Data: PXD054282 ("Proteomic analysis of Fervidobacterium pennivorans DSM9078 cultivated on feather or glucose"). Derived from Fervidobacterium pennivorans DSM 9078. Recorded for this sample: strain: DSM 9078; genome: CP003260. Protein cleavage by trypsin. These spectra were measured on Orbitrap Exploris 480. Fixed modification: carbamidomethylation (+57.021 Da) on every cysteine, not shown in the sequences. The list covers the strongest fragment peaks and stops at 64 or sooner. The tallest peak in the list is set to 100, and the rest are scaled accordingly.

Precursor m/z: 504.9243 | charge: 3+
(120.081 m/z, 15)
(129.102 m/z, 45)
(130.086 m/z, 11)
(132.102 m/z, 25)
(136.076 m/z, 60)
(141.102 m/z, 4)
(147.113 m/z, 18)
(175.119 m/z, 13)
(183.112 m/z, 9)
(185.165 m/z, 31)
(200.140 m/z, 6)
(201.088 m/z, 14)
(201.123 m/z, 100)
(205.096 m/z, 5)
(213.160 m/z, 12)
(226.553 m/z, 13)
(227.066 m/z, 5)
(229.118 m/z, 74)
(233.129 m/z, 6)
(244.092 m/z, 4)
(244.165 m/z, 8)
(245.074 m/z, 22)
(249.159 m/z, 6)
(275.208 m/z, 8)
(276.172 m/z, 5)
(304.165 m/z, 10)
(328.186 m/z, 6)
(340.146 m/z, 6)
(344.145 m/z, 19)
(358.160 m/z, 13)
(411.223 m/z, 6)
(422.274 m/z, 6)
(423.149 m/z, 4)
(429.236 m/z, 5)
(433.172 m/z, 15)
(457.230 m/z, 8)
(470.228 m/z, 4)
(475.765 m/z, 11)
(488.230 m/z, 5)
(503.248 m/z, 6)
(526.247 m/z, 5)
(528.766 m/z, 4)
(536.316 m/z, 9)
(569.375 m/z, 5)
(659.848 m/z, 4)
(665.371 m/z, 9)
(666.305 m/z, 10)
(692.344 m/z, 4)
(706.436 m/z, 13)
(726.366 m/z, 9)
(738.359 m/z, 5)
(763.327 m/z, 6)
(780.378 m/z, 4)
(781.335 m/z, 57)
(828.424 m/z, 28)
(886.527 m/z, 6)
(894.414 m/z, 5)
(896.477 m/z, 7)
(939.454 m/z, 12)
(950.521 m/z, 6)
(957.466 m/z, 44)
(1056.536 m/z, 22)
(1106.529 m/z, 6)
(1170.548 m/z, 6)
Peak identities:
ion	m/z
y1+ +K	147.113
y2+ +K	275.208
y3+ +F	422.274
y4+ +N	536.316
y6+ +YE	828.424
y7+ +E	957.466
y8+ +V	1056.536
y8++	528.766
b2+ +VE	229.118
b3+ +D	344.145
b4+ +L	457.230
y1-H2O+	129.102
y1-NH3+	130.086
y7-H2O+	939.454
y7-H2O++	470.228
a2+	201.123
a4+	429.236
int. LV-CO	185.165
int. LV	213.160
int. ED-H2O	227.066
int. EN	244.092
int. ED	245.074
int. FK	276.172
int. DLV	328.186
int. EDL	358.160
imm(F)	120.081
imm(Y)	136.076
Call: VEDLVEYENFKK
Assignment confidence: 0.75
Lower-ranked matches: VEDIVEYENFKK, probability 0.25
The sequence fits with Ile and with Leu.
Neutral mass: 1511.751 Da